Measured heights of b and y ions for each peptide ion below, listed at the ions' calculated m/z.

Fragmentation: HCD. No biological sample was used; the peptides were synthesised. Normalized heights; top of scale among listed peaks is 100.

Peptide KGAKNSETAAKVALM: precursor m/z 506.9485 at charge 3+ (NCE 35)
#1 [150.058, 100] [y(1)]
#2 [186.124, 2] [b(2)]
#3 [193.132, 1] [b(4)++]
#4 [250.153, 1] [b(5)++]
#5 [257.161, 12] [b(3)]
#6 [263.142, 30] [y(2)]
#7 [293.669, 3] [b(6)++]
#8 [334.180, 2] [y(3)]
#9 [358.190, 10] [b(7)++]
#10 [385.256, 11] [b(4)]
#11 [402.736, 1] [y(8)++]
#12 [408.714, 8] [b(8)++]
#13 [433.248, 3] [y(4)]
#14 [444.233, 7] [b(9)++]
#15 [479.751, 8] [b(10)++]
#16 [499.299, 4] [b(5)]
#17 [543.799, 20] [b(11)++]
#18 [561.343, 10] [y(5)]
#19 [586.331, 4] [b(6)]
#20 [593.333, 19] [b(12)++]
#21 [628.852, 32] [b(13)++]
#22 [631.842, 3] [y(12)++]
#23 [632.380, 19] [y(6)]
#24 [667.361, 1] [y(13)++]
#25 [685.394, 10] [b(14)++]
#26 [695.872, 7] [y(14)++]
#27 [703.417, 14] [y(7)]
#28 [715.373, 8] [b(7)]
#29 [804.465, 9] [y(8)]
#30 [816.421, 3] [b(8)]
#31 [887.458, 5] [b(9)]
#32 [958.495, 17] [b(10)]
#33 [1020.539, 1] [y(10)]
#34 [1086.590, 2] [b(11)]

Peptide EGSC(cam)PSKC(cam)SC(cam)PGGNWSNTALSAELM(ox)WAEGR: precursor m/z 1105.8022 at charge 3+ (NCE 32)
#1 [175.119, 17] [y(1)]
#2 [187.071, 3] [b(2)]
#3 [232.140, 59] [y(2)]
#4 [274.103, 6] [b(3)]
#5 [361.183, 42] [y(3)]
#6 [432.220, 52] [y(4)]
#7 [434.134, 24] [b(4)]
#8 [583.269, 3] [y(10)++]
#9 [618.299, 63] [y(5)]
#10 [739.776, 9] [b(14)++]
#11 [746.314, 10] [b(7)]
#12 [765.335, 40] [y(6)]
#13 [832.816, 9] [b(15)++]
#14 [878.419, 37] [y(7)]
#15 [906.344, 13] [b(8)]
#16 [933.354, 4] [b(17)++]
#17 [993.376, 15] [b(9)]
#18 [1007.461, 39] [y(8)]
#19 [1078.499, 45] [y(9)]
#20 [1082.000, 7] [y(20)++]
#21 [1153.407, 49] [b(10)]
#22 [1165.531, 100] [y(10)]
#23 [1278.615, 57] [y(11)]
#24 [1307.481, 6] [b(12)]
#25 [1349.652, 36] [y(12)]
#26 [1364.503, 7] [b(13)]
#27 [1450.699, 15] [y(13)]
#28 [1478.546, 14] [b(14)]
#29 [1564.742, 12] [y(14)]
#30 [1651.774, 12] [y(15)]

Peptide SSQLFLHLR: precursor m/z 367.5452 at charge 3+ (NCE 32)
#1 [175.071, 19] [b(2)]
#2 [175.119, 41] [y(1)]
#3 [213.135, 34] [y(3)++]
#4 [269.677, 19] [y(4)++]
#5 [288.203, 46] [y(2)]
#6 [303.130, 1] [b(3)]
#7 [343.211, 25] [y(5)++]
#8 [399.753, 10] [y(6)++]
#9 [416.214, 1] [b(4)]
#10 [425.262, 100] [y(3)]
#11 [538.346, 82] [y(4)]
#12 [685.414, 92] [y(5)]
#13 [798.498, 32] [y(6)]

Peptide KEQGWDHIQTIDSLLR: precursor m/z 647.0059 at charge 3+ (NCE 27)
#1 [175.119, 22] [y(1)]
#2 [258.145, 9] [b(2)]
#3 [288.203, 4] [y(2)]
#4 [386.203, 5] [b(3)]
#5 [401.287, 3] [y(3)]
#6 [441.199, 100] [b(7)++]
#7 [473.272, 7] [y(8)++]
#8 [488.319, 42] [y(4)]
#9 [497.741, 45] [b(8)++]
#10 [529.814, 8] [y(9)++]
#11 [561.770, 53] [b(9)++]
#12 [598.343, 23] [y(10)++]
#13 [612.294, 25] [b(10)++]
#14 [629.304, 6] [b(5)]
#15 [655.857, 12] [y(11)++]
#16 [668.836, 9] [b(11)++]
#17 [716.430, 31] [y(6)]
#18 [726.349, 18] [b(12)++]
#19 [744.331, 21] [b(6)]
#20 [748.896, 7] [y(12)++]
#21 [769.865, 4] [b(13)++]
#22 [777.407, 34] [y(13)++]
#23 [817.478, 75] [y(7)]
#24 [826.407, 4] [b(14)++]
#25 [841.436, 30] [y(14)++]
#26 [881.390, 48] [b(7)]
#27 [882.949, 3] [b(15)++]
#28 [905.958, 62] [y(15)++]
#29 [945.536, 81] [y(8)]
#30 [994.474, 13] [b(8)]
#31 [1058.620, 14] [y(9)]

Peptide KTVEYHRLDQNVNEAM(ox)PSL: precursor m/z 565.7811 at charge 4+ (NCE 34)
#1 [110.071, 9] [imm. H]
#2 [132.102, 48] [y(1)]
#3 [219.134, 29] [y(2)]
#4 [230.150, 4] [b(2)]
#5 [316.187, 100] [y(3)]
#6 [329.218, 3] [b(3)]
#7 [381.537, 4] [b(9)+++]
#8 [424.223, 9] [b(10)+++]
#9 [457.746, 2] [b(7)++]
#10 [458.261, 5] [b(4)]
#11 [462.237, 26] [b(11)+++]
#12 [463.222, 6] [y(4)]
#13 [495.260, 10] [b(12)+++]
#14 [514.288, 2] [b(8)++]
#15 [533.274, 27] [b(13)+++]
#16 [534.259, 4] [y(5)]
#17 [571.801, 19] [b(9)++]
#18 [576.288, 28] [b(14)+++]
#19 [599.967, 2] [b(15)+++]
#20 [601.621, 1] [y(15)+++]
#21 [621.324, 4] [b(5)]
#22 [635.831, 31] [b(10)++]
#23 [692.852, 98] [b(11)++]
#24 [742.386, 35] [b(12)++]
#25 [758.383, 2] [b(6)]
#26 [799.408, 34] [b(13)++]
#27 [863.929, 37] [b(14)++]
#28 [899.448, 21] [b(15)++]
#29 [914.484, 2] [b(7)]
#30 [972.965, 2] [b(16)++]
#31 [1142.595, 3] [b(9)]

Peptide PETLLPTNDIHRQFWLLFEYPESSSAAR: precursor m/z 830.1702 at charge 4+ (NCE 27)
#1 [175.119, 10] [y(1)]
#2 [227.103, 21] [b(2)]
#3 [328.150, 6] [b(3)]
#4 [402.696, 60] [y(8)++]
#5 [404.225, 4] [y(4)]
#6 [441.234, 8] [b(4)]
#7 [484.228, 21] [y(9)++]
#8 [491.257, 7] [y(5)]
#9 [554.318, 12] [b(5)]
#10 [578.289, 16] [y(6)]
#11 [616.985, 6] [b(15)+++]
#12 [622.283, 2] [y(11)++]
#13 [654.679, 23] [b(16)+++]
#14 [692.374, 17] [b(17)+++]
#15 [707.332, 15] [y(7)]
#16 [741.397, 16] [b(18)+++]
#17 [784.411, 36] [b(19)+++]
#18 [804.385, 100] [y(8)]
#19 [831.934, 3] [b(14)++]
#20 [838.765, 7] [b(20)+++]
#21 [871.116, 5] [b(21)+++]
#22 [924.973, 18] [b(15)++]
#23 [943.141, 7] [b(23)+++]
#24 [967.448, 22] [y(9)]
#25 [981.515, 22] [b(16)++]
#26 [1038.057, 17] [b(17)++]
#27 [1096.491, 11] [y(10)]
#28 [1111.591, 4] [b(18)++]
#29 [1112.550, 10] [y(18)++]
#30 [1176.113, 19] [b(19)++]
#31 [1257.644, 8] [b(20)++]

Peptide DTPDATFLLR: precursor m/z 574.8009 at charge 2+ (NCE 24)
#1 [175.119, 1] [y(1)]
#2 [217.082, 6] [b(2)]
#3 [288.203, 1] [y(2)]
#4 [314.135, 1] [b(3)]
#5 [401.287, 1] [y(3)]
#6 [429.162, 1] [b(4)]
#7 [466.764, 100] [y(8)++]
#8 [500.199, 1] [b(5)]
#9 [517.287, 1] [y(9)++]
#10 [548.355, 3] [y(4)]
#11 [601.246, 1] [b(6)]
#12 [649.403, 4] [y(5)]
#13 [720.440, 4] [y(6)]
#14 [748.315, 1] [b(7)]
#15 [835.467, 3] [y(7)]
#16 [861.399, 1] [b(8)]
#17 [932.520, 14] [y(8)]
#18 [974.483, 1] [b(9)]

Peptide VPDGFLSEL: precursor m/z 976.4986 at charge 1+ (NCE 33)
#1 [197.128, 19] [b(2)]
#2 [312.155, 27] [b(3)]
#3 [348.177, 11] [y(3)]
#4 [369.177, 37] [b(4)]
#5 [461.261, 6] [y(4)]
#6 [516.245, 82] [b(5)]
#7 [608.329, 3] [y(5)]
#8 [629.329, 50] [b(6)]
#9 [665.350, 2] [y(6)]
#10 [716.361, 15] [b(7)]
#11 [780.377, 3] [y(7)]
#12 [845.404, 19] [b(8)]
#13 [877.430, 100] [y(8)]

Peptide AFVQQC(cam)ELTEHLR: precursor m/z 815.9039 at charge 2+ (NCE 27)
#1 [175.119, 22] [y(1)]
#2 [219.113, 85] [b(2)]
#3 [288.203, 18] [y(2)]
#4 [318.181, 32] [b(3)]
#5 [425.262, 33] [y(3)]
#6 [446.240, 13] [b(4)]
#7 [529.258, 2] [y(8)++]
#8 [554.305, 26] [y(4)]
#9 [574.298, 12] [b(5)]
#10 [593.288, 14] [y(9)++]
#11 [655.352, 38] [y(5)]
#12 [657.317, 43] [y(10)++]
#13 [706.851, 77] [y(11)++]
#14 [734.329, 7] [b(6)]
#15 [768.436, 34] [y(6)]
#16 [780.385, 14] [y(12)++]
#17 [863.372, 5] [b(7)]
#18 [897.479, 41] [y(7)]
#19 [976.456, 6] [b(8)]
#20 [1057.510, 100] [y(8)]
#21 [1077.503, 2] [b(9)]
#22 [1185.568, 94] [y(9)]
#23 [1313.627, 70] [y(10)]
#24 [1343.605, 9] [b(11)]
#25 [1412.695, 12] [y(11)]
#26 [1456.689, 5] [b(12)]